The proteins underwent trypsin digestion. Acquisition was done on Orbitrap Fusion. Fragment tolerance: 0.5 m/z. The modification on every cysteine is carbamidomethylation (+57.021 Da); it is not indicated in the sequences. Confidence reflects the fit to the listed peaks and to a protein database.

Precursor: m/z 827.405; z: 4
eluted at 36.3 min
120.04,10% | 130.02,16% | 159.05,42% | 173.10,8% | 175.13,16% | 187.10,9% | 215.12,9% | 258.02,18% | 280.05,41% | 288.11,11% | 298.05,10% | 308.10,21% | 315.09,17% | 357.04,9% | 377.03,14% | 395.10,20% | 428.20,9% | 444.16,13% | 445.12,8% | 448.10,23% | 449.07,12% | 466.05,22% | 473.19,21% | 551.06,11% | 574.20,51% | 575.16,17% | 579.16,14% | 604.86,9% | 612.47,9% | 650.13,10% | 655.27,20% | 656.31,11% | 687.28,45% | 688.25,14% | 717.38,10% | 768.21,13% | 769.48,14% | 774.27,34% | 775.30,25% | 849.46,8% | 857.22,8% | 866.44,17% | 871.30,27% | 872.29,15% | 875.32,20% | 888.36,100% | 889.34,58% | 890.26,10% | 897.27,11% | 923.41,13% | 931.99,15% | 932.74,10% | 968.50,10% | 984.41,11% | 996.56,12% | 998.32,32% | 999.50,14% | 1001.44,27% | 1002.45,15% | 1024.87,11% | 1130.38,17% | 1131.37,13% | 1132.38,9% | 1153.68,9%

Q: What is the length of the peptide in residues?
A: 28 residues.

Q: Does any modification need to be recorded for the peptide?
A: No, there is none to report.

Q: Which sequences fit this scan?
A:
* CFSAIATNFQNQHTELWQEINSLTNALR - 99%

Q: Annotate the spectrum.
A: imm. F 120.04, imm. W 159.05, y1 175.13, a2 280.05, y2 288.11, b2 308.10, b3-18 377.03, b3 395.10, b4-18 448.10, b4 466.05, y4 473.19, y5 574.20, y5 M+1 575.16, b5 579.16, b6 650.13, y6 687.28, y6 M+1 688.25, y7 774.27, b15-18^2 866.44, y8-17 871.30, y8-17 M+1 872.29, b15^2 875.32, y8 888.36, y8 M+1 889.34, b16^2 931.99, y9-17 or a9 984.41, y9 1001.44, y9 M+1 1002.45, b17^2 1024.87, y10 1130.38, y10 M+1 1131.37, b19^2 1153.68

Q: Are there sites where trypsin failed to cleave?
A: Missed cleavages: none.

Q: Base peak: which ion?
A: The peak at m/z 888.36 is assigned to y8, which represents the last 8 residues (NSLTNALR), charge 1+.

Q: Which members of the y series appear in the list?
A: y1, y2, y4, y5, y6, y7, y8, y9 and y10.

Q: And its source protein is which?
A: Integrator complex subunit 10 (IntS10, Q9VZM7, Drosophila melanogaster), residues 63 to 90.